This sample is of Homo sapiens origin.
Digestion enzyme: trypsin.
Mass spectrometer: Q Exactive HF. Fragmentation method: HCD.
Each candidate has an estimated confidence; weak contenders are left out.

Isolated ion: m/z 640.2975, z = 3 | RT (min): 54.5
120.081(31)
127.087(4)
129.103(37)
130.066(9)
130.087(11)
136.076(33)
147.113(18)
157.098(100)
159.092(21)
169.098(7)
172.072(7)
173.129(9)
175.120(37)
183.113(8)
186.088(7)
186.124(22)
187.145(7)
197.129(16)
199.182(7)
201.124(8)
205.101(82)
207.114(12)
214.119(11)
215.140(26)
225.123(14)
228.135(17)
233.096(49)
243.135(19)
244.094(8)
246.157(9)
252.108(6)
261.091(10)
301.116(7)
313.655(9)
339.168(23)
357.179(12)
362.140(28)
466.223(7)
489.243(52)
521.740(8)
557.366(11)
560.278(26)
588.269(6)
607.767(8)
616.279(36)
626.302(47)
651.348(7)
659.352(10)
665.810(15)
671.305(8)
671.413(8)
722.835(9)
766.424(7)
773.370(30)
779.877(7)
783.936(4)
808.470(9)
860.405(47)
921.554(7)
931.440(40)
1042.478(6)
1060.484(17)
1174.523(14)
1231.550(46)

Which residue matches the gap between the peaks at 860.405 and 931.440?
Here the gap is 71.035, a match for alanine (A) with its residue mass of 71.037.

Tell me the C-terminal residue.
R (arginine).

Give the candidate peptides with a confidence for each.
TMELNVGNEASFHGQER
Conf.: confident
Close rivals: none found

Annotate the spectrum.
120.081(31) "Imm-F"
127.087(4) "?"
129.103(37) "VG-28 internal"
130.066(9) "?"
130.087(11) "?"
136.076(33) "?"
147.113(18) "?"
157.098(100) "VG internal"
159.092(21) "?"
169.098(7) "?"
172.072(7) "GN internal"
173.129(9) "?"
175.120(37) "y1"
183.113(8) "?"
186.088(7) "GQ internal"
186.124(22) "NV-28 internal"
187.145(7) "?"
197.129(16) "?"
199.182(7) "?"
201.124(8) "?"
205.101(82) "a2"
207.114(12) "?"
214.119(11) "NV internal"
215.140(26) "EL-28 internal"
225.123(14) "EL-18 internal"
228.135(17) "LN internal"
233.096(49) "b2"
243.135(19) "EL internal"
244.094(8) "NE internal"
246.157(9) "?"
252.108(6) "?"
261.091(10) "ME internal"
301.116(7) "GNE internal"
313.655(9) "y5^2"
339.168(23) "ELN-18 internal"
357.179(12) "ELN internal"
362.140(28) "b3"
466.223(7) "y8^2"
489.243(52) "y4"
521.740(8) "y9-18^2"
557.366(11) "?"
560.278(26) "?"
588.269(6) "?"
607.767(8) "y11-17^2"
616.279(36) "y11^2"
626.302(47) "y5"
651.348(7) "?"
659.352(10) "?"
665.810(15) "y12^2"
671.305(8) "b6-17"
671.413(8) "?"
722.835(9) "y13^2"
766.424(7) "?"
773.370(30) "y6"
779.877(7) "?"
783.936(4) "?"
808.470(9) "?"
860.405(47) "y7"
921.554(7) "?"
931.440(40) "y8"
1042.478(6) "y9-18"
1060.484(17) "y9"
1174.523(14) "y10"
1231.550(46) "y11"

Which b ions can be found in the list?
b2 and b3.

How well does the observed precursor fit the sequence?
A theoretical m/z of 640.2953 puts the error at +3.5 ppm.

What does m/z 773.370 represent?
Peak at m/z 773.370, assigned y6: the last 6 residues (FHGQER), charge 1+.

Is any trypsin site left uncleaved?
None were missed.